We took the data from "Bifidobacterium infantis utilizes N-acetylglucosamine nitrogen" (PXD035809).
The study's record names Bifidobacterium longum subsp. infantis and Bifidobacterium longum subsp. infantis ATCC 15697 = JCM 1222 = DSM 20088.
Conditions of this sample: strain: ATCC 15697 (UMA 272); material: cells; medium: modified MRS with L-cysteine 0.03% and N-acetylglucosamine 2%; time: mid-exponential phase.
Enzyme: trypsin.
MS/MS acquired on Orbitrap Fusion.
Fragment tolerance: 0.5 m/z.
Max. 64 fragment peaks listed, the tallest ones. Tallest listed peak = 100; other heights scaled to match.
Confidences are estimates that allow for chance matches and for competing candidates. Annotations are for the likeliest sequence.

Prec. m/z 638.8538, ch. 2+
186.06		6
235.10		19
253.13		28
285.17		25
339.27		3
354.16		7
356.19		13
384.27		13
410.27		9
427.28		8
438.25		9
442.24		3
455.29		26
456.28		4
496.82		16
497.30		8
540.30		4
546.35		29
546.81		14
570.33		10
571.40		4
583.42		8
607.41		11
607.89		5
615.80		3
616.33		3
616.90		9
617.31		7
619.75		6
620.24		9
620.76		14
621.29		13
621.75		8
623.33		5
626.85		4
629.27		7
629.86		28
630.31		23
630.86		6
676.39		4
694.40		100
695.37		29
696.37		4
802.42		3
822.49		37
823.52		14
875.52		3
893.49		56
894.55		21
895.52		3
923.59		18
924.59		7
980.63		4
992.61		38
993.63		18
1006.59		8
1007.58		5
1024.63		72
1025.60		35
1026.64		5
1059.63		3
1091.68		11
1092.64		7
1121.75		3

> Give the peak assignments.
186.06 -> b2, 235.10 -> y2-H2O, 253.13 -> y2, 285.17 -> b3, 354.16 -> y3, 356.19 -> a4, 384.27 -> b4, 427.28 -> a5, 438.25 -> b5-NH3, 455.29 -> b5, 456.28 -> b5 isotope, 496.82 -> y10 2+, 540.30 -> y5, 546.35 -> y11 2+, 583.42 -> b6, 629.86 -> precursor-H2O 2+, 676.39 -> y7-H2O, 694.40 -> y7, 695.37 -> y7 isotope, 822.49 -> y8, 823.52 -> y8 isotope, 875.52 -> y9-H2O, 893.49 -> y9, 894.55 -> y9 isotope, 923.59 -> b10, 924.59 -> b10 isotope, 992.61 -> y10, 993.63 -> y10 isotope, 1006.59 -> b11-H2O, 1024.63 -> b11, 1025.60 -> b11 isotope, 1091.68 -> y11, 1092.64 -> y11 isotope, 1121.75 -> b12

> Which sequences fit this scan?
#1 GQVVAKPGSVTPH: very strong